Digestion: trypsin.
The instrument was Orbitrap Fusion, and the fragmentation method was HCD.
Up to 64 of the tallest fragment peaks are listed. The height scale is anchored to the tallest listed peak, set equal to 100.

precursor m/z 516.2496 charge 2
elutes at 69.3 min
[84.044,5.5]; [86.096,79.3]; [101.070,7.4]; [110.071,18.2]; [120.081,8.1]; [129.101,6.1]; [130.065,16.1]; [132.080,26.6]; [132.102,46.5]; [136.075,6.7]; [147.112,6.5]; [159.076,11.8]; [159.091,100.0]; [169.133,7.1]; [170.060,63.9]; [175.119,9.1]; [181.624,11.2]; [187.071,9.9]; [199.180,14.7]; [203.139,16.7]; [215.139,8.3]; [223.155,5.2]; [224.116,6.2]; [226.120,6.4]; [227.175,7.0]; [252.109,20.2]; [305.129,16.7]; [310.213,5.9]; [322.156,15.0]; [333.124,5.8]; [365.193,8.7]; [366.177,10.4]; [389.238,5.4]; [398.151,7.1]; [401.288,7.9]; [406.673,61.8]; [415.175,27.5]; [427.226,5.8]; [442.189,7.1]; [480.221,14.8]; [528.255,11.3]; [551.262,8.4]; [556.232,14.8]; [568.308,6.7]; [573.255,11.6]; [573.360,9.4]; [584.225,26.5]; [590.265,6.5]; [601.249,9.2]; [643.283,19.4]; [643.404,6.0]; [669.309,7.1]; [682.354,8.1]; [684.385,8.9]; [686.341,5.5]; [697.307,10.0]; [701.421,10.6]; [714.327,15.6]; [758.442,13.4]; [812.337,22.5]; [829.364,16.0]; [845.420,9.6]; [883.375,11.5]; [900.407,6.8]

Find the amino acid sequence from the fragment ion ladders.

The precursor at m/z 516.2496, charge 2+, has a neutral mass of 1030.485 Da.

y-ion ladder, read starting at the C-terminus, from H2O plus a proton (19.018):
y1 132.102: +113.084 = L/I
y2 203.139: +71.037 = A
y ion 568.308: +365.169 = a stretch of undetermined residues
y ion 682.354: +114.046 = N
y ion 845.420: +163.066 = Y
Going from the last y ion to the whole peptide (MH+): 186.07 = W

b series, read from the N-terminus, beginning at a proton (1.007):
b ion 601.249: +600.242 = a stretch of undetermined residues
b ion 714.327: +113.078 = L/I
b ion 829.364: +115.037 = D
b ion 900.407: +71.043 = A
Taking water and the last b ion from MH+ leaves 113.07 = L/I

The complement of y 568.308 lies 137.06 from b 601.249: H

The match is WYNHIDAL (calculated mass 1030.487 Da). These steps cannot tell L from I.

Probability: 0.99
Annotated peaks: 132.102 y1 | 203.139 y2 | 568.308 y5 | 682.354 y6 | 845.420 y7 | 601.249 b4 | 714.327 b5 | 829.364 b6 | 900.407 b7 | 584.225 b4-NH3 | 697.307 b5-NH3 | 812.337 b6-NH3 | 406.673 b6-NH3++ | 883.375 b7-NH3 | 442.189 b7-NH3++ | 322.156 a2 | 573.255 a4 | 686.341 a5 | 159.076 internal DA-CO | 187.071 internal DA | 224.116 internal NH-CO | 252.109 internal NH | 365.193 internal NHI | 366.177 internal HID | 415.175 internal YNH | 480.221 internal NHID | 528.255 internal YNHI | 86.096 imm L/I | 110.071 imm H | 136.075 imm Y | 159.091 imm W